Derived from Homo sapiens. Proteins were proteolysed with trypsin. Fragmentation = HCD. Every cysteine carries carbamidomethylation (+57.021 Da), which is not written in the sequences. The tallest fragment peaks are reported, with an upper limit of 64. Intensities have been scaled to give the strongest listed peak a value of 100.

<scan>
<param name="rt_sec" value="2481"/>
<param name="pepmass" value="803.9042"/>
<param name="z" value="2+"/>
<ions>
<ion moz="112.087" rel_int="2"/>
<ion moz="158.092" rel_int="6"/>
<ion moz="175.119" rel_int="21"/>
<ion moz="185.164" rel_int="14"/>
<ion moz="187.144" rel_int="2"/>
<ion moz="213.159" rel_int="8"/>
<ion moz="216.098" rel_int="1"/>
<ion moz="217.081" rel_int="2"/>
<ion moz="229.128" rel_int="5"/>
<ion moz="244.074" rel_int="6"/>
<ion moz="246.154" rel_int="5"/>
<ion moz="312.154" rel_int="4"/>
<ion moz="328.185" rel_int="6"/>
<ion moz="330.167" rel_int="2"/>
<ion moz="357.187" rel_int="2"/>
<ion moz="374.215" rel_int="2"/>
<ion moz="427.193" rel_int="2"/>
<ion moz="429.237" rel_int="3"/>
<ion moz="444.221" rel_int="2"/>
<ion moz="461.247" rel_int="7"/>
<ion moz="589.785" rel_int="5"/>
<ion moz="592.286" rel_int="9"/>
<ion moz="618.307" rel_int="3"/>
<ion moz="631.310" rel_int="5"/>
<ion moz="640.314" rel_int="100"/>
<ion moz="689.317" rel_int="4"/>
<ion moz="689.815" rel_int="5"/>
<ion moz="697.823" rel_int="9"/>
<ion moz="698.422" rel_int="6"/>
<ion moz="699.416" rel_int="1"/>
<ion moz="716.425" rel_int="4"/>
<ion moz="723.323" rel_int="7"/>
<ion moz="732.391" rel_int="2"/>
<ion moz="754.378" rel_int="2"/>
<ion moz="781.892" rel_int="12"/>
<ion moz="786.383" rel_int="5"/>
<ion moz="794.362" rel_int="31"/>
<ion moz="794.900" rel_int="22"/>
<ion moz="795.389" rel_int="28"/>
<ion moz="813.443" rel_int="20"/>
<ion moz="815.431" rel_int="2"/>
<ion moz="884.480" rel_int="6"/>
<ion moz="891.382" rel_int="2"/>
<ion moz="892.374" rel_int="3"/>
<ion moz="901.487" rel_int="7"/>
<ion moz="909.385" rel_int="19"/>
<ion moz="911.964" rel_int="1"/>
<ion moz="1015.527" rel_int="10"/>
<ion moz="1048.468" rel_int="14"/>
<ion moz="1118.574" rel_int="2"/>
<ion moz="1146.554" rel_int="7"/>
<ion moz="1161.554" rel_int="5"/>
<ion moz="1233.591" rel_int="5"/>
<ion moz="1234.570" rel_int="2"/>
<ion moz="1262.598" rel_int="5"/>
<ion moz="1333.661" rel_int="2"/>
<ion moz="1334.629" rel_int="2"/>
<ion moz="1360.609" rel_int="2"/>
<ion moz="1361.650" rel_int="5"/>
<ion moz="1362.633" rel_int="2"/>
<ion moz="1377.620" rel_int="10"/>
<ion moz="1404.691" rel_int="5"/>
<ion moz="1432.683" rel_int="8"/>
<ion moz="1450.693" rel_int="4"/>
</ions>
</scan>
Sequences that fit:
  VLDTLRDAMMSQAR - almost certain
Modifications: none
Molecular formula: C65H115N21O22S2
Calculated mass: 1605.7967 Da
Precursor error: -1.8 ppm
Backbone bonds with an ion: 12 of 13
From protein: Protein O-mannose kinase (POMK, Q9H5K3)
Protein positions: 334-347
Species: Homo sapiens
Precursor neutral mass: 1605.794 Da
Peak labels:
112.087: imm(R-NH3)
158.092: y1-NH3
175.119: y1
185.164: a2
213.159: b2
216.098: int. SQ
217.081: int. DT
229.128: y2-NH3
246.154: y2
312.154: int. LDT-H2O
328.185: b3
330.167: int. LDT
357.187: y3-NH3
374.215: y3
429.237: b4
444.221: y4-NH3
461.247: y4
589.785: y10++
592.286: y5
631.310: y11-H2O++
640.314: y11++
689.317: y12-NH3++
689.815: y12-NH3++ isotope
697.823: y12++
698.422: b6
723.323: y6
754.378: y13++
794.362: y7
794.900: p-H2O++
795.389: p-NH3++
813.443: b7
884.480: b8
891.382: y8-H2O
892.374: y8-NH3
909.385: y8
1015.527: b9
1048.468: y9-NH3
1146.554: b10
1161.554: y10-NH3
1233.591: b11
1262.598: y11-NH3
1333.661: a12
1361.650: b12
1377.620: y12-NH3
1404.691: a13
1432.683: b13